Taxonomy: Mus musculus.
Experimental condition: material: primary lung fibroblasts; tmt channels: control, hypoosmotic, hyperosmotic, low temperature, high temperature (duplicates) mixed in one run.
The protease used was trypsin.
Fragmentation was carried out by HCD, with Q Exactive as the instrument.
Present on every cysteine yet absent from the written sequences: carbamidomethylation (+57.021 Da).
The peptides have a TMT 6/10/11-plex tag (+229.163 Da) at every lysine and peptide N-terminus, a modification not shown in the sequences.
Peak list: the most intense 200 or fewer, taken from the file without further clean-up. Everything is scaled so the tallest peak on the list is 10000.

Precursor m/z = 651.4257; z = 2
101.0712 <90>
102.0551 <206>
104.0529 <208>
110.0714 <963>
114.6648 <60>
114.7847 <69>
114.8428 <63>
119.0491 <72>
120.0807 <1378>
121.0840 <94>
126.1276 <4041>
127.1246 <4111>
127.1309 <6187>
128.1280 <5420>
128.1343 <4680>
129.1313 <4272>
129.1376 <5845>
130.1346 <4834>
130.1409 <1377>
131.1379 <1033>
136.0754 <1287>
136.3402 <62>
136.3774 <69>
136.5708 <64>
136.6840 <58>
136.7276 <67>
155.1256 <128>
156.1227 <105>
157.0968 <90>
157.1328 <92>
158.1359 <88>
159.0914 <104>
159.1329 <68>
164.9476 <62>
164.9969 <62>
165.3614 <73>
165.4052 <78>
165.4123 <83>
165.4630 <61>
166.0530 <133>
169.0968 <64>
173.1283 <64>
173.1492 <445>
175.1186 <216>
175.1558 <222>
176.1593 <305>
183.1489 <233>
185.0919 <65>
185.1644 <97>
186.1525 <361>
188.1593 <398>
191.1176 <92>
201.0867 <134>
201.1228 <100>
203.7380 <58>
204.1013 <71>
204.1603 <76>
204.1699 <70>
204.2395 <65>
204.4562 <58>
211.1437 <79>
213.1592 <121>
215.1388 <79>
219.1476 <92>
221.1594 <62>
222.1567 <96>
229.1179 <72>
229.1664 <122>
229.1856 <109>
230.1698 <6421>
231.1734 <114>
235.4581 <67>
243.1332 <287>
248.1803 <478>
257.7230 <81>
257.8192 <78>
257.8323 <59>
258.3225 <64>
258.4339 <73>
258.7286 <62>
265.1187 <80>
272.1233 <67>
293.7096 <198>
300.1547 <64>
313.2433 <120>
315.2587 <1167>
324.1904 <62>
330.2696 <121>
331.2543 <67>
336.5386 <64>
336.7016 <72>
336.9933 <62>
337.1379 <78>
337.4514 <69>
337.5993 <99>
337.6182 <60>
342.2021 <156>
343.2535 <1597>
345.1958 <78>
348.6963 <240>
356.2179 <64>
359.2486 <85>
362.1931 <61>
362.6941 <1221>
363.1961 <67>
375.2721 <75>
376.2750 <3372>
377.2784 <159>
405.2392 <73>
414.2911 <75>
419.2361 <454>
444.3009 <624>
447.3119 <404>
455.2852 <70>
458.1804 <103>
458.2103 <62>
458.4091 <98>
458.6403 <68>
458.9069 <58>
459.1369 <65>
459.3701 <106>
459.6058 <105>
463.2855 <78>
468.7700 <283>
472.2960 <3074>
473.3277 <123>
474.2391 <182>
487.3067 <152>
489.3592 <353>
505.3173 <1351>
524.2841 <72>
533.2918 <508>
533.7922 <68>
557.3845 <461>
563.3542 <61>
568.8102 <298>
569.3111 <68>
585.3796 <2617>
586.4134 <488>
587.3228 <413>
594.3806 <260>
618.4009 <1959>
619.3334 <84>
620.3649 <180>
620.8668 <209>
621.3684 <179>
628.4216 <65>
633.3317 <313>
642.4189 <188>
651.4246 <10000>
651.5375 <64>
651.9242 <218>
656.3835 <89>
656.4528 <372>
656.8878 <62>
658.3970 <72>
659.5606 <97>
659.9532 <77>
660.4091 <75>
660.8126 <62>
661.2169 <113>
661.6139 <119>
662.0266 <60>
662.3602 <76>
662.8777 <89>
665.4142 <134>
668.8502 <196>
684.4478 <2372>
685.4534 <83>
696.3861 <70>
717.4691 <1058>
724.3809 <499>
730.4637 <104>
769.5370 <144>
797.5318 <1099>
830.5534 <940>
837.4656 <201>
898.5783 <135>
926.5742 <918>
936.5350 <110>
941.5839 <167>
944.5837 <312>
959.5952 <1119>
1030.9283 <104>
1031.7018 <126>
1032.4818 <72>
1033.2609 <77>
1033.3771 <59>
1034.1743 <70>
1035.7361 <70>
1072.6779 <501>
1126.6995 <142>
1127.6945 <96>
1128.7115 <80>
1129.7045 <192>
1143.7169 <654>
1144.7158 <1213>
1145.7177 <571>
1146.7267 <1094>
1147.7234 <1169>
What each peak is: y1 at 376.2750; y2 at 505.3173; y3 at 618.4009; y4 at 717.4691; y5 at 830.5534; y6 at 959.5952; b1 at 343.2535; b2 at 472.2960; b3 at 585.3796; b4 at 684.4478; b5 at 797.5318; b6 at 926.5742; y1-NH3 at 359.2486; y2-H2O at 487.3067; y6-H2O at 941.5839; a1 at 315.2587; a2 at 444.3009; a3 at 557.3845; a4 at 656.4528; a5 at 769.5370; a6 at 898.5783; prec-H2O 2+ at 642.4189; prec 2+ at 651.4246; int LV-CO at 185.1644; int LV at 213.1592; int EL-CO at 215.1388; int EL at 243.1332; int ELV-H2O at 324.1904; int ELV at 342.2021; int ELVL at 455.2852; E immonium at 102.0551; whole tag at 230.1698; tag reporter at 126.1276; tag reporter at 127.1246; tag reporter at 127.1309; tag reporter at 128.1280; tag reporter at 128.1343; tag reporter at 129.1313; tag reporter at 129.1376; tag reporter at 130.1346; tag reporter at 130.1409; tag reporter at 131.1379; whole tag iso1 at 231.1734; y1 iso1 at 377.2784; prec 2+ iso1 at 651.9242; b4 iso1 at 685.4534
Ranked matches:
* LELVLEK: fair, 80%
* LELVIEK: speculative, 15%
These differ only by I and L, which have the same mass.
Observed mass: 1300.837 Da